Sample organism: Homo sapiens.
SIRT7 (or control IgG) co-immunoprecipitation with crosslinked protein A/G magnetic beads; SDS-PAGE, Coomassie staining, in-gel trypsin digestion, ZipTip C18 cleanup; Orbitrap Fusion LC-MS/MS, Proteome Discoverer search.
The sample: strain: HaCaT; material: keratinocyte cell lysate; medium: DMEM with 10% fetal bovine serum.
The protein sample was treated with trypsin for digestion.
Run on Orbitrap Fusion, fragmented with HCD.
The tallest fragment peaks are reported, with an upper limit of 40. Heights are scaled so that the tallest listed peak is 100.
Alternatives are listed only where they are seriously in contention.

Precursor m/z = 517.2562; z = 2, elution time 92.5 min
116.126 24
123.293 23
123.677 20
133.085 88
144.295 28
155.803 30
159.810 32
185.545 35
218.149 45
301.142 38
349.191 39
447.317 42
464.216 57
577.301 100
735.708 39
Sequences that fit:
* (pyro)-QMTLLDMAK (99%)
Modifications: cyclisation to pyroglutamate on the N-terminus
Error: -0.5 ppm
Bonds covered: 4 of 8
Source protein: Tyrosine-protein kinase BAZ1B (BAZ1B, Q9UIG0)
Protein positions: 437-445
Species: Homo sapiens
Stretches of unproven order: Q1-L4, A8-K9
Identified fragments: 218.149 is y2 | 349.191 is y3 | 464.216 is y4 | 577.301 is y5